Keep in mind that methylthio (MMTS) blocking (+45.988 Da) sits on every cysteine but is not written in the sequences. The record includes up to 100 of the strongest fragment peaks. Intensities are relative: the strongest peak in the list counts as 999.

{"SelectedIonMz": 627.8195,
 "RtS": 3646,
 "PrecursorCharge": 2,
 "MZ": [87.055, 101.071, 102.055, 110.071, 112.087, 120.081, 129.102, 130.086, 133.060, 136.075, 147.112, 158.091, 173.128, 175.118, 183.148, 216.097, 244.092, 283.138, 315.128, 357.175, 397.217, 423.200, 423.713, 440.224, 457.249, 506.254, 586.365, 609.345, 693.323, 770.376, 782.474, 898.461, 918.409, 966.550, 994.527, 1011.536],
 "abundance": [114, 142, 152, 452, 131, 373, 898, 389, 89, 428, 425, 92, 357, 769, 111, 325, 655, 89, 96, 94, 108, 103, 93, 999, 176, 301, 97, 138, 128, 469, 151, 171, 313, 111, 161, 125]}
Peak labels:
147.11 y1+ +K
506.25 y4+ +PFD
898.46 y7+ +YTK
1011.54 y8+ +I
244.09 b2+ +NE
357.18 b3+ +I
423.71 b7++
129.10 y1-H2O+
130.09 y1-NH3+
994.53 y8-NH3+
87.06 a1+
216.10 a2+
102.06 imm(E)
120.08 imm(F)
136.08 imm(Y)
Shortlist:
- NEIYTKPFDK: probable
Molecular formula: C58H87N13O18
Intensity explained: 48%
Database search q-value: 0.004
From protein: Lanosterol synthase ERG7 (ERG7, P38604)
Measured neutral mass: 1253.624 Da
Residues whose order the peaks leave open: N1-E2, Y4-K6, F8-D9

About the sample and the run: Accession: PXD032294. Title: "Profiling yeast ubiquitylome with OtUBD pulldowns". Sample origin: Saccharomyces cerevisiae. The sample: material: whole cell lysate, affinity pulldown eluate; medium: YPD; time: mid-exponential phase. Proteins were proteolysed with trypsin. The mass spectrometer was Q Exactive.